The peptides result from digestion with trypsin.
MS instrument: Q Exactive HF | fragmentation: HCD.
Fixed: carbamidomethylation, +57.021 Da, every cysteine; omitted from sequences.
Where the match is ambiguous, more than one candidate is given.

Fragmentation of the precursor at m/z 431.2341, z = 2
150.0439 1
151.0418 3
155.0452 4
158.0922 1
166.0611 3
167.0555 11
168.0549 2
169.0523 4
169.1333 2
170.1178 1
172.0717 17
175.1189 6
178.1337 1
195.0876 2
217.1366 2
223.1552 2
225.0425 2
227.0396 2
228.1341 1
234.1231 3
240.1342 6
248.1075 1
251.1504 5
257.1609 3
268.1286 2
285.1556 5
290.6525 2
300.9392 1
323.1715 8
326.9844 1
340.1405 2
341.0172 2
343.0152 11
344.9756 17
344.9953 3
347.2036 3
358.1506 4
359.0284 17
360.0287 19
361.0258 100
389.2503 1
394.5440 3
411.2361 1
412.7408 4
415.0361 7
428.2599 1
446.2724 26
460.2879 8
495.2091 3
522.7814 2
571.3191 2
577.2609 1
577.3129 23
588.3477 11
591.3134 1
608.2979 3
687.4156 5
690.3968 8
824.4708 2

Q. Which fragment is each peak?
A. 446.2724: y3, 577.3129: y4, 172.0717: b2, 690.3968: y5, 175.1189: y1, 285.1556: b3, 155.0452: b2-NH3, 257.1609: a3, 268.1286: b3-NH3, 428.2599: y3-H2O, 158.0922: y1-NH3, 389.2503: y2

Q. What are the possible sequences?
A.
* GNLMGK[hydroxyisobutyryl]R (90%)

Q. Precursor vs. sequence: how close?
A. Calculation gives m/z 431.2342, hence an error of -0.2 ppm.

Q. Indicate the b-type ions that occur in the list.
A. b2 and b3.